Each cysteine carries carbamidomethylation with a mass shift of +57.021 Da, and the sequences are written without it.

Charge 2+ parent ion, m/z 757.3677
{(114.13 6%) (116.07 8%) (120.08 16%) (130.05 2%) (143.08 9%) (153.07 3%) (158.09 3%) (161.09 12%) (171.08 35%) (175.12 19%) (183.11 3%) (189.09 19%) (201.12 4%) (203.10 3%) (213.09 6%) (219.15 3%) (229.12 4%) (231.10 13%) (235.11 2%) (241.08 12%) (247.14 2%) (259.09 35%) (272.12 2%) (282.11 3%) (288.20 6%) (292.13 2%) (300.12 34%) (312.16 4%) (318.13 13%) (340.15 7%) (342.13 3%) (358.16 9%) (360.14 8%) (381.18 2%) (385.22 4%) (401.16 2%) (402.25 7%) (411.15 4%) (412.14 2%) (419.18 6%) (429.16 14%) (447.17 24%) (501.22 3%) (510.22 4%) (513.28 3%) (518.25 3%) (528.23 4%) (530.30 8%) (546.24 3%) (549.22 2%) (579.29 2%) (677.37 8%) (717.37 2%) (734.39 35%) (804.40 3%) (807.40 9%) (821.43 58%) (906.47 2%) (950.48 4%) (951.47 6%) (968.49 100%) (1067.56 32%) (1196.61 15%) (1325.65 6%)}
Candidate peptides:
  STEEVFSGFQNLR (confident)
Modified residues: none
Molecular formula: C66H100N18O23
Calculated monoisotopic mass: 1512.7209 Da
Precursor error: -0.0 ppm
Explained intensity: 89%
Protein: Prefoldin subunit 2 (LOC126912952, A0A2H1VM24)
Precursor neutral mass: 1512.721 Da
Labelled peaks: [(175.12, "y1"), (288.20, "y2"), (402.25, "y3"), (530.30, "y4"), (677.37, "y5"), (734.39, "y6"), (821.43, "y7"), (968.49, "y8"), (1067.56, "y9"), (1196.61, "y10"), (1325.65, "y11"), (189.09, "b2"), (318.13, "b3"), (447.17, "b4"), (546.24, "b5"), (158.09, "y1-NH3"), (385.22, "y3-NH3"), (513.28, "y4-NH3"), (717.37, "y6-NH3"), (804.40, "y7-NH3"), (950.48, "y8-H2O"), (951.47, "y8-NH3"), (171.08, "b2-H2O"), (300.12, "b3-H2O"), (429.16, "b4-H2O"), (528.23, "b5-H2O"), (161.09, "a2"), (419.18, "a4"), (518.25, "a5"), (201.12, "int(EV-CO)"), (203.10, "int(TE-CO)"), (213.09, "int(TE-H2O)"), (219.15, "int(VF-CO)"), (229.12, "int(EV)"), (231.10, "int(TE)"), (235.11, "int(FS)"), (241.08, "int(EE-H2O)"), (247.14, "int(VF)"), (259.09, "int(EE)"), (292.13, "int(FSG)"), (340.15, "int(EEV-H2O)"), (342.13, "int(TEE-H2O)"), (358.16, "int(EEV)"), (360.14, "int(TEE)"), (120.08, "imm F")]

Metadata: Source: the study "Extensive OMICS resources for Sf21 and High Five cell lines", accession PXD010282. The study covers Spodoptera frugiperda and Trichoplusia ni. The protease here was trypsin. Multiply charged fragments may be listed at their singly charged m/z, since the data were charge-deconvoluted.